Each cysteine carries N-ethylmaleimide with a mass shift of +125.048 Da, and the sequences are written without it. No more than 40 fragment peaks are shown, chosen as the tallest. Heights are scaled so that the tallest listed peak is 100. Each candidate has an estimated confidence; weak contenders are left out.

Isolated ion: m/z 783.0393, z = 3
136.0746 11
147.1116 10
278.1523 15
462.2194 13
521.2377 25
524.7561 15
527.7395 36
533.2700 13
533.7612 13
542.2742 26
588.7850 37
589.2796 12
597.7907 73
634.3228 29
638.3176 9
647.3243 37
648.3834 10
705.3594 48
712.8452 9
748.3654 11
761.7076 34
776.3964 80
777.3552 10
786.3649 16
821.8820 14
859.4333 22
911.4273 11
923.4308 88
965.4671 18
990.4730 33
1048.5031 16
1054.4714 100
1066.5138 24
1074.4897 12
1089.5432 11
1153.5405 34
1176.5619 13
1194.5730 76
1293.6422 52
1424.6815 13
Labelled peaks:
ion	m/z
y9	1054.4714
y8	923.4308
y7	776.3964
b11	1194.5730
b11++	597.7907
b12	1293.6422
y6	705.3594
b11-H2O++	588.7850
b12++	647.3243
y9++	527.7395
parent-CH4SO+++	761.7076
y10	1153.5405
y9-CH4SO	990.4730
y5	634.3228
y4	521.2377
b10	1066.5138
y8-CH4SO	859.4333
b9	965.4671
b10-H2O	1048.5031
b14++	786.3649
y2	278.1523
b10-H2O++	524.7561
b15++	821.8820
y8++	462.2194
b11-H2O	1176.5619
b13	1424.6815
b10++	533.7612
b11-NH3++	589.2796
y10-CH4SO	1089.5432
b6	648.3834
y1	147.1116
b13++	712.8452
b12-H2O++	638.3176
Proposed peptide: LGNLLHSDDTQVMM[Oxidation]AALNEMK [0.99]
Precursor error: -2.4 ppm; Explained intensity: 92%; Cleavages seen: 12 of 20; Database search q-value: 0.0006; Precursor neutral mass: 2346.096 Da; Order not fixed by the main ion series: L1-H6, S7-D9, N18-E19

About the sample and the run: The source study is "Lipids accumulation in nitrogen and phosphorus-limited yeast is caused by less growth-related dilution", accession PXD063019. The study's record names Yarrowia lipolytica and Rhodotorula toruloides. The sample: strain: IFO0880; material: cells; method: label-free data-dependent acquisition, Orbitrap Fusion Lumos. Proteolysis was carried out with trypsin. Tandem mass spectra were obtained by HCD.